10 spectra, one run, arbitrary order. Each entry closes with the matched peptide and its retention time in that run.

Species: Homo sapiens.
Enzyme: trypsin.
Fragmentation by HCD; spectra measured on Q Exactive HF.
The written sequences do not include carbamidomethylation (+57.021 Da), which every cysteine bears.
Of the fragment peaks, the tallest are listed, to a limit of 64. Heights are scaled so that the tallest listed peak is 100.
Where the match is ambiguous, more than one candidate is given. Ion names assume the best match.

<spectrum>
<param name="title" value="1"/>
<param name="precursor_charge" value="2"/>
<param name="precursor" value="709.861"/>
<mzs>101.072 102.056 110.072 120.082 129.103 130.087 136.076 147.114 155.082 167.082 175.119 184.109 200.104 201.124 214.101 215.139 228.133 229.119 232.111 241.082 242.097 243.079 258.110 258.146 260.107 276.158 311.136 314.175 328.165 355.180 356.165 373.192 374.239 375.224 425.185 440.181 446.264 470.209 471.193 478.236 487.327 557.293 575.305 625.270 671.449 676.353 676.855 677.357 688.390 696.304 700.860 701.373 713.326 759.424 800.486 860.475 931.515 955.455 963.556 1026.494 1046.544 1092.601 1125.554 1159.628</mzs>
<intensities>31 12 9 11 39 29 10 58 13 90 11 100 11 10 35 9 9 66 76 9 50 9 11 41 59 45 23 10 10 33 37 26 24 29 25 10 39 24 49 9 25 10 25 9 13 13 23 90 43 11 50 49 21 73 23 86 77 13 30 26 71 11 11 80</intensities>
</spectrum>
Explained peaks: 147.114 = y(1), 276.158 = y(2), 375.224 = y(3), 446.264 = y(4), 575.305 = y(5), 688.390 = y(6), 759.424 = y(7), 860.475 = y(8), 931.515 = y(9), 1046.544 = y(10), 1159.628 = y(11), 260.107 = b(2), 373.192 = b(3), 129.103 = y(1)-H2O, 130.087 = y(1)-NH3, 258.146 = y(2)-H2O, 557.293 = y(5)-H2O, 242.097 = b(2)-H2O, 243.079 = b(2)-NH3, 355.180 = b(3)-H2O, 356.165 = b(3)-NH3, 470.209 = b(4)-H2O, 471.193 = b(4)-NH3, 713.326 = b(7)-H2O, 955.455 = b(9)-H2O, 1026.494 = b(10)-H2O, 1125.554 = b(11)-H2O, 101.072 = a(1), 232.111 = a(2), 700.860 = parent-H2O++, 201.124 = internal LD-CO, 229.119 = internal LD, 314.175 = internal ALE, 102.056 = immonium E
Best match: QMLDATALEAVEK (very strong, 99%)
tR = 59.5 min

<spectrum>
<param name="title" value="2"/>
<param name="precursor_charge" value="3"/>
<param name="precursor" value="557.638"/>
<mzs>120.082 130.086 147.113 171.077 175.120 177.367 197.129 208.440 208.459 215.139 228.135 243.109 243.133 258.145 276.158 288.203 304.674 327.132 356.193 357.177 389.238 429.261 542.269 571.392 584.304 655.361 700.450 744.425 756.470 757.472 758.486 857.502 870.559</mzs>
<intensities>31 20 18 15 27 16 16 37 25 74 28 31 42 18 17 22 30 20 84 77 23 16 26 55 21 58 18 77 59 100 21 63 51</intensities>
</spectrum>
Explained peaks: 147.113 = y(1), 276.158 = y(2), 389.238 = y(3), 744.425 = y(6), 857.502 = y(7), 429.261 = y(7)++, 228.135 = b(2), 357.177 = b(3), 584.304 = b(5), 130.086 = y(1)-NH3, 258.145 = y(2)-H2O, 356.193 = internal INQ
Best match: INEINTEINQLIEK (very strong, 99%)
tR = 68.8 min

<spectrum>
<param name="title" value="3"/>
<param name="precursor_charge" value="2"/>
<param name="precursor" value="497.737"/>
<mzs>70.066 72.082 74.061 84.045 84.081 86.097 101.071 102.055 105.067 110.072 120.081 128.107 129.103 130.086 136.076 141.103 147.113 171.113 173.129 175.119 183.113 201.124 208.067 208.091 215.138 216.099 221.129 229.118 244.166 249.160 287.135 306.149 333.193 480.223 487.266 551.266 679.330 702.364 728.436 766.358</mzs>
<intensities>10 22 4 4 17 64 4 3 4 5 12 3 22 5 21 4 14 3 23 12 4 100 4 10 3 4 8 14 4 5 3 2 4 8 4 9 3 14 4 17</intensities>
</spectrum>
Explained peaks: 147.113 = y(1), 333.193 = y(2), 480.223 = y(3), 551.266 = y(4), 679.330 = y(5), 766.358 = y(6), 229.118 = b(2), 129.103 = y(1)-H2O, 130.086 = y(1)-NH3, 487.266 = y(4)-CH4SO, 201.124 = a(2), 216.099 = internal SQ, 287.135 = internal SQA, 84.045 = immonium Q-NH3, 84.081 = immonium K-NH3, 86.097 = immonium L/I, 101.071 = immonium Q
Best match: DLSQAM[+15.9949]WK (very strong, 99%)
tR = 29.0 min

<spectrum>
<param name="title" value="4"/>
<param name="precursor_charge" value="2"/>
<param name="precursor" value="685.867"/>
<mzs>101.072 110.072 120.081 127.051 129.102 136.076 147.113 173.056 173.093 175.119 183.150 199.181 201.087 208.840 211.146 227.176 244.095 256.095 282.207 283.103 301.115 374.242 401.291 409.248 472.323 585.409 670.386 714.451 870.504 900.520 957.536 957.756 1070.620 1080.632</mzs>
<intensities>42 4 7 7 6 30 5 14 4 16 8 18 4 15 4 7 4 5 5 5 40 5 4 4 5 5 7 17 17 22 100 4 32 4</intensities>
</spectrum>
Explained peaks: 175.119 = y(1), 401.291 = y(3), 472.323 = y(4), 585.409 = y(5), 714.451 = y(6), 900.520 = y(8), 957.536 = y(9), 1070.620 = y(10), 173.056 = b(2), 301.115 = b(3), 283.103 = b(3)-H2O, 199.181 = internal LL-CO, 227.176 = internal LL, 244.095 = internal DQ, 101.072 = immonium Q
Best match: GDQLGGEELALLR (very strong, 99%)
tR = 64.8 min

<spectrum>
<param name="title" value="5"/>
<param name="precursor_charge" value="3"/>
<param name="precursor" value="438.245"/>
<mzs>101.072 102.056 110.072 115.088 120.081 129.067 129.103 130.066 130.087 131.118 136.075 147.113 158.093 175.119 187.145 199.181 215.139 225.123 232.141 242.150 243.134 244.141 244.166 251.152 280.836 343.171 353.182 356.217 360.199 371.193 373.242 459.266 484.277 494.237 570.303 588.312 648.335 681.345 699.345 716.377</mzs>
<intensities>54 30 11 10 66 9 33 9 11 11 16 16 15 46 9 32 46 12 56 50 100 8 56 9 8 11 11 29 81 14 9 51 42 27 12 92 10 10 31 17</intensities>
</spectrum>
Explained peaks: 175.119 = y(1), 232.141 = y(2), 360.199 = y(3), 459.266 = y(4), 588.312 = y(5), 716.377 = y(6), 243.134 = b(2), 356.217 = b(3), 484.277 = b(4), 158.093 = y(1)-NH3, 343.171 = y(3)-NH3, 570.303 = y(5)-H2O, 699.345 = y(6)-NH3, 225.123 = b(2)-H2O, 215.139 = a(2), 242.150 = internal LQ, 353.182 = internal ELQ-H2O, 371.193 = internal ELQ, 101.072 = immonium Q, 102.056 = immonium E
Best match: LELQLQEVQGR (very strong, 99%)
tR = 47.8 min

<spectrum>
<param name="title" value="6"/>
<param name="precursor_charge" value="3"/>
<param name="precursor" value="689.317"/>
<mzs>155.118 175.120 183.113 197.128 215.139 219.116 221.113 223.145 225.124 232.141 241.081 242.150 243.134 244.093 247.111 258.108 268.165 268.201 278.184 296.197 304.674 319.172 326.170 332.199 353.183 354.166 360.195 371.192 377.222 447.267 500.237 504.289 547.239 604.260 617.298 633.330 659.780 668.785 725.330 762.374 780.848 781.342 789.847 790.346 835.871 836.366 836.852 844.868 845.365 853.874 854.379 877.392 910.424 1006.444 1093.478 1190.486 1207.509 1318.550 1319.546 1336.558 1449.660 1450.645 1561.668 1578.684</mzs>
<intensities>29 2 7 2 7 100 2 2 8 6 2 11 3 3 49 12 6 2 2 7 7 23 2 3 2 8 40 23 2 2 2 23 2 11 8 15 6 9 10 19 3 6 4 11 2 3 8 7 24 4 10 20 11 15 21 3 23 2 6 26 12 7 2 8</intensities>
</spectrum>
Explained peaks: 175.120 = y(1), 232.141 = y(2), 319.172 = y(3), 447.267 = y(4), 504.289 = y(5), 633.330 = y(6), 762.374 = y(7), 877.392 = y(8), 1006.444 = y(9), 1093.478 = y(10), 547.239 = y(10)++, 1207.509 = y(11), 604.260 = y(11)++, 1336.558 = y(12), 668.785 = y(12)++, 1449.660 = y(13), 725.330 = y(13)++, 1578.684 = y(14), 789.847 = y(14)++, 853.874 = y(15)++, 910.424 = y(16)++, 247.111 = b(2), 360.195 = b(3), 617.298 = b(5), 1190.486 = y(11)-NH3, 1318.550 = y(12)-H2O, 1319.546 = y(12)-NH3, 659.780 = y(12)-H2O++, 1561.668 = y(14)-NH3, 780.848 = y(14)-H2O++, 781.342 = y(14)-NH3++, 844.868 = y(15)-H2O++, 845.365 = y(15)-NH3++, 183.113 = b(2)-CH4SO, 296.197 = b(3)-CH4SO, 219.116 = a(2), 332.199 = a(3), 215.139 = internal EI-CO, 225.124 = internal EI-H2O, 242.150 = internal IQ, 243.134 = internal EI, 244.093 = internal EN, 258.108 = internal QE, 353.183 = internal IQE-H2O, 371.192 = internal IQE, 500.237 = internal QEIE
Best match: M[+15.9949]VIQEIENSEDEEGKSGR (very strong, 99%)
tR = 27.9 min

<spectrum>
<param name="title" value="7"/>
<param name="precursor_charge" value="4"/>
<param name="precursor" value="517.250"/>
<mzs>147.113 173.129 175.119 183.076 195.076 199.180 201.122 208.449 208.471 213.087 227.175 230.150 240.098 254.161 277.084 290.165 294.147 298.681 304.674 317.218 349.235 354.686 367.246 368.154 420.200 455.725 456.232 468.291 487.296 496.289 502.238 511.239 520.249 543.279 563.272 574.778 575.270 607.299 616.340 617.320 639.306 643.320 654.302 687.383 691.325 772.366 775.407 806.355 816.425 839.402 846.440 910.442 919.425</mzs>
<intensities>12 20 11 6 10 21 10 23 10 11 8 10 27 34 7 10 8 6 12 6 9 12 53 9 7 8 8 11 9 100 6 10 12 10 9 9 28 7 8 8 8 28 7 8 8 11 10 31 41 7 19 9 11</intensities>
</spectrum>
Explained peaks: 147.113 = y(1), 294.147 = y(2), 520.249 = y(4), 839.402 = y(6), 420.200 = y(6)++, 910.442 = y(7), 455.725 = y(7)++, 254.161 = b(2), 367.246 = b(3), 496.289 = b(4), 643.320 = b(5), 772.366 = b(6), 230.150 = y(2)-CH4SO, 502.238 = y(4)-H2O, 775.407 = y(6)-CH4SO, 846.440 = y(7)-CH4SO, 511.239 = y(8)-NH3++, 574.778 = y(9)-H2O++, 575.270 = y(9)-NH3++, 639.306 = y(10)-NH3++, 349.235 = b(3)-H2O, 175.119 = b(3)-H2O++, 468.291 = a(4), 277.084 = internal EM[+15.9949], 456.232 = y(7)++ M+1
Best match: RPLEM[+15.9949]EQQQAYRPEM[+15.9949]K (very strong, 99%)
tR = 11.7 min

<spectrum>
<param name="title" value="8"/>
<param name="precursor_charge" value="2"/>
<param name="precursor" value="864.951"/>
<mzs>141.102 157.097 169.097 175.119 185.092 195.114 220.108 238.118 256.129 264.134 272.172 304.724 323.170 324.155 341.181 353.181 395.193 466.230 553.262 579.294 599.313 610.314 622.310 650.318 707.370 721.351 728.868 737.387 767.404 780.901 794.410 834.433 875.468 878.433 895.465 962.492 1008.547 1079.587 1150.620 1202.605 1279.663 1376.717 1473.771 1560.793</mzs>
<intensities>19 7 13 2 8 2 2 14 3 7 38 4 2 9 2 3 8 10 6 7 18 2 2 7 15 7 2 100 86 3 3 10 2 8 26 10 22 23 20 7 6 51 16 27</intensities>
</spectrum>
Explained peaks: 175.119 = y(1), 272.172 = y(2), 599.313 = y(5), 767.404 = y(7), 895.465 = y(8), 1008.547 = y(9), 1079.587 = y(10), 1150.620 = y(11), 1279.663 = y(12), 1376.717 = y(13), 1473.771 = y(14), 737.387 = y(14)++, 1560.793 = y(15), 780.901 = y(15)++, 169.097 = b(2), 256.129 = b(3), 353.181 = b(4), 650.318 = b(7), 721.351 = b(8), 834.433 = b(9), 962.492 = b(10), 878.433 = y(8)-NH3, 728.868 = y(14)-NH3++, 238.118 = b(3)-H2O, 141.102 = a(2), 157.097 = internal PS-CO, 185.092 = internal PS, 195.114 = internal PP, 324.155 = internal PPE, 395.193 = internal PPEA, 466.230 = internal PPEAA
Best match: APSPPEAALQPAPTEPR (very strong, 99%)
tR = 38.0 min

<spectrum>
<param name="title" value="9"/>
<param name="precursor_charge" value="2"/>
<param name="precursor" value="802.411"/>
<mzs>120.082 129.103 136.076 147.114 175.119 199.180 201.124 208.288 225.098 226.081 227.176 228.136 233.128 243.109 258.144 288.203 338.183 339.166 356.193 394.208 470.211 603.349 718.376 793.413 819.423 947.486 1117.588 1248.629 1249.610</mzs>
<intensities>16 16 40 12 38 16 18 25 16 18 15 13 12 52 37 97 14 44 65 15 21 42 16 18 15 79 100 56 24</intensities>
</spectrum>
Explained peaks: 175.119 = y(1), 288.203 = y(2), 603.349 = y(5), 718.376 = y(6), 819.423 = y(7), 947.486 = y(8), 1117.588 = y(10), 1248.629 = y(11), 243.109 = b(2), 356.193 = b(3), 225.098 = b(2)-H2O, 226.081 = b(2)-NH3, 338.183 = b(3)-H2O, 339.166 = b(3)-NH3, 470.211 = b(4)-NH3, 793.413 = parent-H2O++, 201.124 = internal SI, 228.136 = internal NL
Best match: QNLMGIQTDSIDLR (very strong, 99%)
tR = 65.4 min

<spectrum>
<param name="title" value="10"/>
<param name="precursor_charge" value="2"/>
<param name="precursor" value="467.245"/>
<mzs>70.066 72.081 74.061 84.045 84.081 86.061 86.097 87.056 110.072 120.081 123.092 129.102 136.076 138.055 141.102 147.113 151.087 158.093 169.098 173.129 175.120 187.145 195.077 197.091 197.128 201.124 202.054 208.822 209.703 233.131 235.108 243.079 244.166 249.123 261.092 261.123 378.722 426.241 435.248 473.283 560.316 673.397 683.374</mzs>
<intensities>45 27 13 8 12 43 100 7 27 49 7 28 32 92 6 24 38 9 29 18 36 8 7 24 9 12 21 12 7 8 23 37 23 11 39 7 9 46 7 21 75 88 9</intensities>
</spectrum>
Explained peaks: 175.120 = y(1), 473.283 = y(5), 560.316 = y(6), 673.397 = y(7), 261.092 = b(2), 158.093 = y(1)-NH3, 243.079 = b(2)-H2O, 86.097 = immonium L/I
Best match: [+42.0106]-MSISALGGR (very strong, 98%)
tR = 28.7 min